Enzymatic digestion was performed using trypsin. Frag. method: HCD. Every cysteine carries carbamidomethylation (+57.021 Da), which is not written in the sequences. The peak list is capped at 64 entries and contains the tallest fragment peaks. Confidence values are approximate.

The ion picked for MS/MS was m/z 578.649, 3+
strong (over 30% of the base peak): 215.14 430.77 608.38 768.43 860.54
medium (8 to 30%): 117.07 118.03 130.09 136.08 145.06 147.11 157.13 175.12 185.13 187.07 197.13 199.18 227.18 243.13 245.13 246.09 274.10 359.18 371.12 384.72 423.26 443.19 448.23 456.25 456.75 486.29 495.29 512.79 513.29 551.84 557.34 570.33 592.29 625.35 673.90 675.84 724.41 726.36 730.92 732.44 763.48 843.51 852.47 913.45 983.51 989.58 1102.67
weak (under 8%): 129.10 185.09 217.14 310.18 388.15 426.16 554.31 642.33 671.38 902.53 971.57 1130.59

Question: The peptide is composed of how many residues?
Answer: A total of 15 residues.

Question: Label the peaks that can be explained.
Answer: [(147.11, "y1 +K"), (423.26, "y3 +YL"), (763.48, "y6 +ALR"), (860.54, "y7 +P"), (430.77, "y7^2"), (989.58, "y8 +E"), (495.29, "y8^2"), (1102.67, "y9 +L"), (551.84, "y9^2"), (608.38, "y10^2 +L"), (673.90, "y11^2 +M"), (730.92, "y12^2 +N"), (145.06, "b2 +SG"), (274.10, "b3 +E"), (388.15, "b4 +N"), (129.10, "y1-H2O"), (130.09, "y1-NH3"), (843.51, "y7-NH3"), (971.57, "y8-H2O"), (486.29, "y8-H2O^2"), (371.12, "b4-NH3"), (117.07, "a2"), (157.13, "int. AL-CO"), (185.13, "int. AL"), (187.07, "int. GE"), (199.18, "int. LL-CO"), (215.14, "int. LE-CO"), (217.14, "int. ML-CO"), (227.18, "int. LL"), (243.13, "int. LE"), (245.13, "int. ML"), (246.09, "int. NM"), (359.18, "int. NML"), (136.08, "imm(Y)")]

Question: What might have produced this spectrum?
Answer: SGENMLLEPALRYLK (0.99)

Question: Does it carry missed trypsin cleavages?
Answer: 1; cleavage was missed after R12.